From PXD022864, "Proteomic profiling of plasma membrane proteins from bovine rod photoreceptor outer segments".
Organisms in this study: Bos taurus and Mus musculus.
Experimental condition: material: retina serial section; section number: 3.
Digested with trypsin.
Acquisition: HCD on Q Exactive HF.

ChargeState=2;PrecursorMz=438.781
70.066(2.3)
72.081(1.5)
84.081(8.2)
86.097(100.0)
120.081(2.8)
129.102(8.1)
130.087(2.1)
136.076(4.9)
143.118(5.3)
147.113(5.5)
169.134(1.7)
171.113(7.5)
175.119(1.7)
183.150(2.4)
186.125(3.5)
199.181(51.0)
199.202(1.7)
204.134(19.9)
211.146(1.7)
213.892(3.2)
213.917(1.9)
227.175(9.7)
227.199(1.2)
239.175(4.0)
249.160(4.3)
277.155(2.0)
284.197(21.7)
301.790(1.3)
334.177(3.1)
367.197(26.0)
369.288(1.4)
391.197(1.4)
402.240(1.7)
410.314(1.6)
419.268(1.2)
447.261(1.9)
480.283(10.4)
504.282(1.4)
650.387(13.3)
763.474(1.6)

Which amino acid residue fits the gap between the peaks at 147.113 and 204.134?
It works out to 57.021, which fits glycine (G) (residue mass 57.021).

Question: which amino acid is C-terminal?
Lysine, symbol K.

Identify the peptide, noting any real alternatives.
LLGILYGK
How sure: 0.99

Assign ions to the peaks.
147.11  y1
204.13  y2
367.20  y3
480.28  y4
650.39  y6
763.47  y7
227.18  b2
284.20  b3
129.10  y1-H2O
130.09  y1-NH3
186.13  y2-H2O
199.18  a2
143.12  LG-CO internal
171.11  LG internal
249.16  LY-CO internal
277.16  LY internal
334.18  LYG internal
447.26  GILY internal
84.08  K-NH3 immonium
86.10  L/I immonium
136.08  Y immonium

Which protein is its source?
1-acyl-sn-glycerol-3-phosphate acyltransferase gamma (Agpat3, Q9D517, Mus musculus), residues 240 to 247; it is shared, with other genes numbering 1.